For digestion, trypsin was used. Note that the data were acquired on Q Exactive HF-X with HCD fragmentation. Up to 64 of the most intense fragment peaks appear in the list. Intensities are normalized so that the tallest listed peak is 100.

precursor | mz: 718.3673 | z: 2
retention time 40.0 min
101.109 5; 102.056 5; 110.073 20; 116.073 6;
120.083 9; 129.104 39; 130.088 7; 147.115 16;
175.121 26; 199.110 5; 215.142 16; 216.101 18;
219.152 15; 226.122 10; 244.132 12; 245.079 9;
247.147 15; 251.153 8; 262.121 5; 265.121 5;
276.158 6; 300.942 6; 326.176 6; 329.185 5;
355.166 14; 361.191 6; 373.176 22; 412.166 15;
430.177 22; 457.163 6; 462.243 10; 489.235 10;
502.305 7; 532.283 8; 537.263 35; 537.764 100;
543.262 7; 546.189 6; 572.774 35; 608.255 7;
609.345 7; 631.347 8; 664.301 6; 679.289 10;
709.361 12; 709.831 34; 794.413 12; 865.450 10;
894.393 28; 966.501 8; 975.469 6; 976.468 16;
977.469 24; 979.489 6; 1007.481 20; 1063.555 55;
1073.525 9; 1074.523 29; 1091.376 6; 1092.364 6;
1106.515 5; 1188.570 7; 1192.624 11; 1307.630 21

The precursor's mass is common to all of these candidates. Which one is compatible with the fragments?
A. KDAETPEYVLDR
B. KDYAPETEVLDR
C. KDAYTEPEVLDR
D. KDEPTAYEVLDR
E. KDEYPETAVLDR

Answer: D

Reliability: very high, 99%
Peaks accounted for: 101.109 [a1], 102.056 [Imm-E], 175.121 [y1], 226.122 [b2-H2O], 244.132 [b2], 355.166 [b3-H2O], 373.176 [b3], 502.305 [y4], 532.283 [y9^2], 631.347 [y5], 709.361 [p-H2O^2], 794.413 [y6], 865.450 [y7], 966.501 [y8], 1063.555 [y9], 1307.630 [y11]
Probably mixed in: EYHLTESDWEK (2+, m/z 718.83): 147.115 [y1], 276.158 [y2], 430.177 [b3], 462.243 [y3], 543.262 [b4], 664.301 [y5], 894.393 [y7], 1007.481 [y8]